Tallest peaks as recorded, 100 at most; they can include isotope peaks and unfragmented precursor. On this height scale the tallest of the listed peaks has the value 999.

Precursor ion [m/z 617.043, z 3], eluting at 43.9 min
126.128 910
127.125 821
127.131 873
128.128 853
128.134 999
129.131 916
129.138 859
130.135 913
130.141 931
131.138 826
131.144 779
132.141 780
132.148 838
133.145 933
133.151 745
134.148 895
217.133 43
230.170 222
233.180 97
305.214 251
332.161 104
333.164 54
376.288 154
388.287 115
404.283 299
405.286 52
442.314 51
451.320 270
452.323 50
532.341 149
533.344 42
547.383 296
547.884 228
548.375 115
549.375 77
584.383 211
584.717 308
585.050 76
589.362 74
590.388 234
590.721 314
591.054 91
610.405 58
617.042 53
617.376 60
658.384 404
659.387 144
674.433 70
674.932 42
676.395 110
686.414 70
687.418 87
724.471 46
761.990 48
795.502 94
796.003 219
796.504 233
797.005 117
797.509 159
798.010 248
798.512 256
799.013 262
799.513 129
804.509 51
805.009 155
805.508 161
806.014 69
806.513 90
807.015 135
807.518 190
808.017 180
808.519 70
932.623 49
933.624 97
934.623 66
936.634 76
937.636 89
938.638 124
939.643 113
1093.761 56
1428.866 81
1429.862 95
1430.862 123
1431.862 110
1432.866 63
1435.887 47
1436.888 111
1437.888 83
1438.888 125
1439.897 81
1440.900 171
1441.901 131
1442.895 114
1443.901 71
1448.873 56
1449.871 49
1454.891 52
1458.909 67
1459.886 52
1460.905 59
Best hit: (+304.21)-VQGS(+79.97)PLK(+304.21)K(+304.21)
Assignment confidence: secure, 99%
Not ruled out: none
Modified residues: a TMTpro tag on the N-terminus, phosphorylation on S4, a TMTpro tag on K7 and a TMTpro tag on K8
Formula: C62[13C]21H145N14[15N]6O23P
Theoretical neutral mass: 1848.1056 Da
Explained intensity: 71%
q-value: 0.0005
From protein: A-kinase anchor protein 12 (AKAP12, Q02952)
Stretches of unproven order: P5-L6
Fragment annotation: y1 451.320; y2^2+ 442.314; y4 1093.761; y4^2+ 547.383; b1 404.283; b2 532.341; b3 589.362; y6-H3PO4^2+ 610.405; y7-H3PO4^2+ 674.433; b4-H3PO4 658.384; a1 376.288; precursor-H3PO4^3+ 584.383; precursor^3+ 617.042; whole tag 305.214; reporter ion 126.128; reporter ion 127.125; reporter ion 127.131; reporter ion 128.128; reporter ion 128.134; reporter ion 129.131; reporter ion 129.138; reporter ion 130.135; reporter ion 130.141; reporter ion 131.138; reporter ion 131.144; reporter ion 132.141; reporter ion 132.148; reporter ion 133.145; reporter ion 133.151; reporter ion 134.148; b1 isotope 405.286; y1 isotope 452.323; b2 isotope 533.344; y4^2+ isotope 547.884; precursor-H3PO4^3+ isotope 584.717; precursor-H3PO4^3+ 2nd isotope 585.050; precursor^3+ isotope 617.376; b4-H3PO4 isotope 659.387; y7-H3PO4^2+ isotope 674.932

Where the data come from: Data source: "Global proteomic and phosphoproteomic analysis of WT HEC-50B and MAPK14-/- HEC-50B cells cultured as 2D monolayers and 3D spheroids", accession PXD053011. The origin of the sample is Homo sapiens. CSK lysis, reduction/alkylation, LysC/trypsin digestion, TMTpro 16plex labelling, pooling, high pH reversed-phase fractionation, Fe-NTA phosphopeptide enrichment; nanoLC on Aurora C18, 100 min gradient, Orbitrap Exploris 480 turboTMTpro, HCD. Recorded for this sample: strain: HEC-50B; material: cells; time: 12 days culture; extract: phosphopeptides (Fe-NTA enrichment); mixed conditions: wild type and MAPK14 knockout, 2D monolayer and 3D spheroid; fraction: 2. Digestion protease: trypsin. MS instrument: Orbitrap Exploris 480 | fragmentation: HCD.